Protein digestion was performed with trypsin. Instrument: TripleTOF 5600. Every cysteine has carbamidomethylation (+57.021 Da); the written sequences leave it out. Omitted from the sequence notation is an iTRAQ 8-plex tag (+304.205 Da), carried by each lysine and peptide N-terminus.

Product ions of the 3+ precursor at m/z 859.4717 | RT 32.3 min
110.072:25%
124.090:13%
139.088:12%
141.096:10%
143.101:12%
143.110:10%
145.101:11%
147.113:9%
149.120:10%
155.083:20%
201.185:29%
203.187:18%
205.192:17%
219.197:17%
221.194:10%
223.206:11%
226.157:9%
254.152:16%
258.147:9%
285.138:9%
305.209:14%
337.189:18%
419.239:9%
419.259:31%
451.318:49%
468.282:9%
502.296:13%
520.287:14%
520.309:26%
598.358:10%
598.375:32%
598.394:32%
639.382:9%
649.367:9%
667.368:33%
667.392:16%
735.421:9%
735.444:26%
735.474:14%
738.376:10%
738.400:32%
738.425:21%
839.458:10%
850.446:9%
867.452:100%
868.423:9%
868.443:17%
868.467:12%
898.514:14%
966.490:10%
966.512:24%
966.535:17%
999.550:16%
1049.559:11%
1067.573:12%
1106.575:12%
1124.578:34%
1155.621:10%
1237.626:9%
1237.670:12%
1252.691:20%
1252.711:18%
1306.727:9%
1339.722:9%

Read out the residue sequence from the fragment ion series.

With a charge of 3+, the precursor at m/z 859.4717 amounts to 2575.393 Da as a neutral molecule.

Stepping through the y ions from the C-terminus, beginning from water plus a proton (19.018):
y1 451.318: +432.300 = K(+304.21)
y2 598.394: +147.076 = F
y3 735.444: +137.050 = H
y4 898.514: +163.070 = Y
y5 999.550: +101.036 = T
y(n) 1252.691: +253.141 = a mass that would fit P + R
y(n) 1339.722: +87.031 = S
MH+ exceeds the last y ion by 1236.68, corresponding to an unresolved gap

From the N-terminus, the b series, with one proton (1.007) as its origin:
b1 419.259: +418.252 = N with the terminal +304.21
b2 520.309: +101.050 = T
b3 667.368: +147.059 = F
b4 738.400: +71.032 = A
b5 867.452: +129.052 = E
b6 966.512: +99.060 = V
b7 1067.573: +101.061 = T
b8 1124.578: +57.005 = G
b9 1237.670: +113.092 = L/I

From these steps alone: NTFAEVTGLS{253.141}TYHFK. Leu and Ile weigh the same, so both are written L.

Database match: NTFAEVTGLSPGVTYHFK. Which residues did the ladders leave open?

The gap of 253.141 is PGV, calculated 253.143.
Its calculated mass is 2575.390 Da, and the precursor gives 2575.393.

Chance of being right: 99%
Assigned peaks:
- 110.072: Imm-H
- 155.083: int PG
- 419.259: b_1
- 451.318: y_1
- 502.296: b_2-H2O
- 520.309: b_2
- 598.394: y_2
- 639.382: a_3
- 649.367: b_3-H2O
- 667.368: b_3
- 735.444: y_3
- 738.400: b_4
- 839.458: a_5
- 867.452: b_5
- 898.514: y_4
- 966.512: b_6
- 999.550: y_5
- 1049.559: b_7-H2O
- 1067.573: b_7
- 1106.575: b_8-H2O
- 1124.578: b_8
- 1237.670: b_9
- 1252.691: y_8
- 1339.722: y_9